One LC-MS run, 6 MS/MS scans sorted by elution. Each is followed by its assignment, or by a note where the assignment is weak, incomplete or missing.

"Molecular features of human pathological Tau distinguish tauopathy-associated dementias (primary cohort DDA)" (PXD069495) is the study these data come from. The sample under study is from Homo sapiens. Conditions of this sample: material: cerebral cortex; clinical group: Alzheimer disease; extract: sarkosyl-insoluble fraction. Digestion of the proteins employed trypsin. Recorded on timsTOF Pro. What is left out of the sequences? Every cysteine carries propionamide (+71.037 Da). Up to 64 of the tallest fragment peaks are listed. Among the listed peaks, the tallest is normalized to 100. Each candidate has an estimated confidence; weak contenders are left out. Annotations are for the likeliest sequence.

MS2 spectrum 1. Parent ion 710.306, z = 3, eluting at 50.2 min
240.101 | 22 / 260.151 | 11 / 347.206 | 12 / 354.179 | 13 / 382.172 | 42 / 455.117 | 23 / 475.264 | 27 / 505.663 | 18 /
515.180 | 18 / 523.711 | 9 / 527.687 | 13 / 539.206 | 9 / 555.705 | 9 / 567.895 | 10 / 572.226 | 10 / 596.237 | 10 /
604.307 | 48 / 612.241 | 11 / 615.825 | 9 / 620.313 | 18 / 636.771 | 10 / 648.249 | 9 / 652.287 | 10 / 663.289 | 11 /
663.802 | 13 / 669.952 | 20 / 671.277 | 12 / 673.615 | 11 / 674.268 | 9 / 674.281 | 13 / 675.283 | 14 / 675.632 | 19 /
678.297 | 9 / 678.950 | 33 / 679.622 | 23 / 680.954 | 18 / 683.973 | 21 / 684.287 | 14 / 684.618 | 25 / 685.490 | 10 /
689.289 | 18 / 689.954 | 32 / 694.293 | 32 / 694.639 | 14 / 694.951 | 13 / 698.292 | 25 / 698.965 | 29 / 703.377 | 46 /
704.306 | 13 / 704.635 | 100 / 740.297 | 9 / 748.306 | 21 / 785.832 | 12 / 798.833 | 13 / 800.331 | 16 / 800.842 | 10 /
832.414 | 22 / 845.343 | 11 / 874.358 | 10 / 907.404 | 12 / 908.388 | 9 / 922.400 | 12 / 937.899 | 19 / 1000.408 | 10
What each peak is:
y3 +ATR 347.21
y4 +Q 475.26
y5 +E 604.31
y6 +V 703.38
y15(2+) 800.33
b2-NH3 240.10
b4-NH3 382.17
p-H2O(3+) 704.31
p-NH3(3+) 704.64
Likeliest peptide: QQAAMGSQGNLSAEVEQATR with an iron(III) ion in place of three protons (+52.911 Da); the site is not settled (toss-up)
Observed mass: 2127.896 Da

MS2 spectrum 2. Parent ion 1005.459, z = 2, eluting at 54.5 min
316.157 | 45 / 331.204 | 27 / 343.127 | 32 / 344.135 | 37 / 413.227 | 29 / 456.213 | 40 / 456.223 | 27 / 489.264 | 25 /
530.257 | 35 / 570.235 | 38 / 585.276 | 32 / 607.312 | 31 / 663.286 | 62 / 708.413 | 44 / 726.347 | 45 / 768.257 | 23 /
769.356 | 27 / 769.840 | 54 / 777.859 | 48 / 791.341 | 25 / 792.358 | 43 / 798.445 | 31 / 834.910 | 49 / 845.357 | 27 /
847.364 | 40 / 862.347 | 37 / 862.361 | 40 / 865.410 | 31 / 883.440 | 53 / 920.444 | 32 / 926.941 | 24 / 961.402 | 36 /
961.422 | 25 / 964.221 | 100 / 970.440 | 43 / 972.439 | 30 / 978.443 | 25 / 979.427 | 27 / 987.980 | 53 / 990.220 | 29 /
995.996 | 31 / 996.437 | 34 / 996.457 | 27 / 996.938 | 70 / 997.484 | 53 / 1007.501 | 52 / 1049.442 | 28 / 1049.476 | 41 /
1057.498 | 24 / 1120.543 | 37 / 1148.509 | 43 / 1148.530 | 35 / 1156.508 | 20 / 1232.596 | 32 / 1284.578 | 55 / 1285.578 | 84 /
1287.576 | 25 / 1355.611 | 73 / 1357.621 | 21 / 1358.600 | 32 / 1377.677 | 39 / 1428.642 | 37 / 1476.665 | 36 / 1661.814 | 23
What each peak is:
y5 663.29
y6 +Q 791.34
y11 1284.58
y12 +A 1355.61
y14(2+) +QA 777.86
b3 +(fo)-NEA 343.13
b4 +I 456.21
b7 +QAA 726.35
b9 +HD 978.44
b10 +A 1049.48
b11 +V 1148.53
b14 +AQE 1476.67
y7-NH3 845.36
y14-NH3(2+) 769.36
b9-NH3 961.40
a11 1120.54
p-H2O(2+) 996.46
p-NH3(2+) 996.94
y11 isotope 1285.58
Likeliest peptide: (fo)-NEAIQAAHDAVAQEGQCR (likely)
Observed mass: 2008.903 Da

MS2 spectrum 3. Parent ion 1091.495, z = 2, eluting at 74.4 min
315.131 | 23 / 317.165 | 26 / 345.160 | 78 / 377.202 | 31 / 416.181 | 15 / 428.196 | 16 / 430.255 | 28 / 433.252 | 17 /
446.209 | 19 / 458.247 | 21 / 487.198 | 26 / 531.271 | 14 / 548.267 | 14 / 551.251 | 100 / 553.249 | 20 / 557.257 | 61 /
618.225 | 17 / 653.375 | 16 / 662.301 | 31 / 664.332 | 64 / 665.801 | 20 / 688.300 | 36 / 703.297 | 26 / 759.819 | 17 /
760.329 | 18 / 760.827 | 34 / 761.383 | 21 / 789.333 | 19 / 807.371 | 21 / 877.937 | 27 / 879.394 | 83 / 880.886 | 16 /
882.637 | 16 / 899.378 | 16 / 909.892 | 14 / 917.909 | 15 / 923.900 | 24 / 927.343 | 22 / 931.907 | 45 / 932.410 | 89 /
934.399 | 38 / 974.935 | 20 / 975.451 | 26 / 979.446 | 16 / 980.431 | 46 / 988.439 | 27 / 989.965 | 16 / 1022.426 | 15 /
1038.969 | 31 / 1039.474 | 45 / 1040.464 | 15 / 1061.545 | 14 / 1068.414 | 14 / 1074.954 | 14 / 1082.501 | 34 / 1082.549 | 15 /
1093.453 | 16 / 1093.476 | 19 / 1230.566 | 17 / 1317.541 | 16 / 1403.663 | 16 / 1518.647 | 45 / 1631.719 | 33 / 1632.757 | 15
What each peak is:
y4 377.20
y5 +C 551.25
y6 +I 664.33
y11 1230.57
b3 +ADQ 315.13
b5 +EL 557.26
b6 +M 688.30
b7 +T 789.33
b12(2+) 703.30
b13 +I 1518.65
b13(2+) 759.82
b14 +I 1631.72
b16(2+) +CG 931.91
b17(2+) +I 988.44
b18(2+) +T 1038.97
y17-NH3(2+) 989.97
b8-H2O 934.40
b9-NH3 1022.43
b14-H2O(2+) 807.37
b17-H2O(2+) 979.45
p-H2O(2+) 1082.50
internal ICG 345.16
b16(2+) isotope 932.41
b18(2+) isotope 1039.47
Likeliest peptide: ADQELMTYSHDNIICGITS (near certain)
Elemental formula: C91H144N24O34S2; Cleavages seen: 12 of 18; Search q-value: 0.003; Observed mass: 2180.975 Da

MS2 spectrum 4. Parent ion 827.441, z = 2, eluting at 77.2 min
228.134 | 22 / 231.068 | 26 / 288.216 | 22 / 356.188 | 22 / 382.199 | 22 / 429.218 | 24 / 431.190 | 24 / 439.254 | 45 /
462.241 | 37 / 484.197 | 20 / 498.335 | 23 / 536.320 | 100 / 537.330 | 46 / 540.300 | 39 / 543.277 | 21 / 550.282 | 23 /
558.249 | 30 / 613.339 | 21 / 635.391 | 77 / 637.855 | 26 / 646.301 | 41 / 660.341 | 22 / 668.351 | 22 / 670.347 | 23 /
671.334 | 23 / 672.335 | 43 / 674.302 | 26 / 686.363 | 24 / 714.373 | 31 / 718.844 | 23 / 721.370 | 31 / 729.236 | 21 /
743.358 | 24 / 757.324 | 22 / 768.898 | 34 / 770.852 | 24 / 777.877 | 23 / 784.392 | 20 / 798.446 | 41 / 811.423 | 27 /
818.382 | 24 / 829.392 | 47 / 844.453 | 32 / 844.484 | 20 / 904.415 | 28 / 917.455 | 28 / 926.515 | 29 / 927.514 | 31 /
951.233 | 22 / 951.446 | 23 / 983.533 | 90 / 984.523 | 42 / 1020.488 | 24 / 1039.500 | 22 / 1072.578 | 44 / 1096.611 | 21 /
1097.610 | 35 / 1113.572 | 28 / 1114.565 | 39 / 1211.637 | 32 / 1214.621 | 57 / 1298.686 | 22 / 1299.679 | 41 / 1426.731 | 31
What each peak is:
y4 536.32
y5 +V 635.39
y6 +Y 798.45
y7 +Q 926.52
y8 +G 983.53
y9 +L 1096.61
y10 +D 1211.64
y11 +S 1298.69
y12 +Q 1426.73
b2 +VQ 228.13
b3 +Q 356.19
b5 +SD 558.25
b6 +L 671.33
y9-NH3(2+) 540.30
y13-H2O(2+) 768.90
y7 isotope 927.51
Likeliest peptide: VQQSDLGQYVTFLR (near certain)
Elemental formula: C74H116N20O23; Cleavages seen: 9 of 13; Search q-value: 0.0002; Observed mass: 1652.867 Da

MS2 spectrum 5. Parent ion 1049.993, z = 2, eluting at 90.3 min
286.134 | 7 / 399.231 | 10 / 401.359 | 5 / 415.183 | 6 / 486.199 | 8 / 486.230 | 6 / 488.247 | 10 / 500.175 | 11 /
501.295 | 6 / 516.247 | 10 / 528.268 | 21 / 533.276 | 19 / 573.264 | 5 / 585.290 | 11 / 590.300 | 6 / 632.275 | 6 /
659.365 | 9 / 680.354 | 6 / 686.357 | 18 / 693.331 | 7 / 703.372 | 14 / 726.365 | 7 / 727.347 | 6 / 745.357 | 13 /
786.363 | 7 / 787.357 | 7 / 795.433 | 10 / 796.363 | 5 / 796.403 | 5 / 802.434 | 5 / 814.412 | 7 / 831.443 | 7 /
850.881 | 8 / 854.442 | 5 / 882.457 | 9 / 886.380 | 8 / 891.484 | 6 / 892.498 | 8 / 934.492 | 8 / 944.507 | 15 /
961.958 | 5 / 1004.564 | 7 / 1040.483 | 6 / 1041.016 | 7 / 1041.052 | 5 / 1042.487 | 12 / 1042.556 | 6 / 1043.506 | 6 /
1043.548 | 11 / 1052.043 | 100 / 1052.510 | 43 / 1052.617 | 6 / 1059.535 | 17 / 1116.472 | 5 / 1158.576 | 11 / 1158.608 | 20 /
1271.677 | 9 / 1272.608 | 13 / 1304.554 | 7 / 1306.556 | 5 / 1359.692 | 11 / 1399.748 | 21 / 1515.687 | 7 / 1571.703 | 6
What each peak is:
y7 886.38
y9 +ET 1116.47
y11 +ST 1304.55
y14 +GPL 1571.70
y14(2+) 786.36
y15(2+) +E 850.88
b3 +GVE 286.13
b4 +I 399.23
b5 +E 528.27
b6 +G 585.29
b8 +PL 795.43
b9 +S 882.46
Likeliest peptide: GVEIEGPLSTETNWDIAHM (very likely)
Elemental formula: C91H139N23O32S; Cleavages seen: 8 of 18; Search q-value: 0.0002; Observed mass: 2097.971 Da

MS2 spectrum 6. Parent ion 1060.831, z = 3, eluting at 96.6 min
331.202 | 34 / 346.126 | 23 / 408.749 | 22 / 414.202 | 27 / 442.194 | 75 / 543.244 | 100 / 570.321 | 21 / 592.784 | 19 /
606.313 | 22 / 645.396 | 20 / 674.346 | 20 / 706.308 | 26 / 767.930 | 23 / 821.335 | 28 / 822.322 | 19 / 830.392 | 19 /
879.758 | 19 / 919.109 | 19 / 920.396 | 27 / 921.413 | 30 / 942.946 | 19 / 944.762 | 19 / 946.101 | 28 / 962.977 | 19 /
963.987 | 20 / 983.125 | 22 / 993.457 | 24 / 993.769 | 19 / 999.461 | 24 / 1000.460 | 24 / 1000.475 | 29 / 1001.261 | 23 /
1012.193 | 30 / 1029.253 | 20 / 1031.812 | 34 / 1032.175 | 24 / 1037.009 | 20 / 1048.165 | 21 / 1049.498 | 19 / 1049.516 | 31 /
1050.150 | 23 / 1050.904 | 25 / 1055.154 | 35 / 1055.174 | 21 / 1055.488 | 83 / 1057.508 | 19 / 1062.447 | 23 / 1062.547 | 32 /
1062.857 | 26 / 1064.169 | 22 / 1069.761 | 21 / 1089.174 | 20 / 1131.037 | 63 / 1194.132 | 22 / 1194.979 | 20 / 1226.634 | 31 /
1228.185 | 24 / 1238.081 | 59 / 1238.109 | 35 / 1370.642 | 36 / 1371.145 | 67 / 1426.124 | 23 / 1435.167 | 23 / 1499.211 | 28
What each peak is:
y3 +PSK 331.20
y18(2+) 1049.50
y19(2+) +Y 1131.04
y21(2+) +DV 1238.08
y25(3+) 999.46
y26(3+) +P 1031.81
b4 442.19
b5 +T 543.24
b6 +Y 706.31
b7 +D 821.34
b8 +V 920.40
a4 414.20
p-NH3(3+) 1055.15
p-NH3(3+) isotope 1055.49
Likeliest peptide: SPQETYDVYCYVDHLDGDVFHLT(-h2o)VPSK (long shot) / SPQETYDVYCYVDHLD(-h2o)GDVFHLTVPSK (long shot) / SPQETYDVYCYVD(-h2o)HLDGDVFHLTVPSK (long shot) / SPQETYDVYCYVDHLDGD(-h2o)VFHLTVPSK (long shot)
The peaks do not settle the modification site.
Observed mass: 3179.471 Da